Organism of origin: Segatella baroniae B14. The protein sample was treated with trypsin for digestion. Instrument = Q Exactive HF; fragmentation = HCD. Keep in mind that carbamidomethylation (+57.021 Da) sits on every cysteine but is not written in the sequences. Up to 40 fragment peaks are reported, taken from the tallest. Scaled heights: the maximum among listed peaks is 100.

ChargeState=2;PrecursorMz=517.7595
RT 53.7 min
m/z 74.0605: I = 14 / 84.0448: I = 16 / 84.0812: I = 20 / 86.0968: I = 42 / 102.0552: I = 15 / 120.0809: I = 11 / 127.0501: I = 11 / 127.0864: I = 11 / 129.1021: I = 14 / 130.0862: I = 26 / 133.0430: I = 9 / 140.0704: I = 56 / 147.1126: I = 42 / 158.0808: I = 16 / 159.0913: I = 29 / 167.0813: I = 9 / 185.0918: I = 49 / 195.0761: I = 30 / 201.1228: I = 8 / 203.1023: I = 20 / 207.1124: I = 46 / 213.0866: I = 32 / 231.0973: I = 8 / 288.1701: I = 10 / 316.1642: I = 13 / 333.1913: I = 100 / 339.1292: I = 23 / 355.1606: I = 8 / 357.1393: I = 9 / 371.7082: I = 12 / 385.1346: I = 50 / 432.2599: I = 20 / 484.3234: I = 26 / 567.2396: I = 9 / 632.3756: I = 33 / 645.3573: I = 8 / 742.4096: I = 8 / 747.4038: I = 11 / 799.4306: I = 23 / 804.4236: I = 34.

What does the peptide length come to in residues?
9 residues.

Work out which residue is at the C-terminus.
K, lysine.

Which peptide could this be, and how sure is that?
{"ETGDLSVWK": 0.99}

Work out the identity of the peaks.
y1 = 147.1126 | y2 = 333.1913 | y3 = 432.2599 | y5 = 632.3756 | y6 = 747.4038 | y7 = 804.4236 | b2 = 231.0973 | y1-H2O = 129.1021 | y1-NH3 = 130.0862 | y2-NH3 = 316.1642 | b2-H2O = 213.0866 | b4-H2O = 385.1346 | a1 = 102.0552 | a2 = 203.1023 | int(LS) = 201.1228 | imm(T) = 74.0605 | imm(E-H2O) = 84.0448 | imm(K-NH3) = 84.0812 | imm(L/I) = 86.0968 | imm(W) = 159.0913

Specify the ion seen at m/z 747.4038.
Assignment for m/z 747.4038: y6, i.e. the last 6 residues (DLSVWK), charge 1+.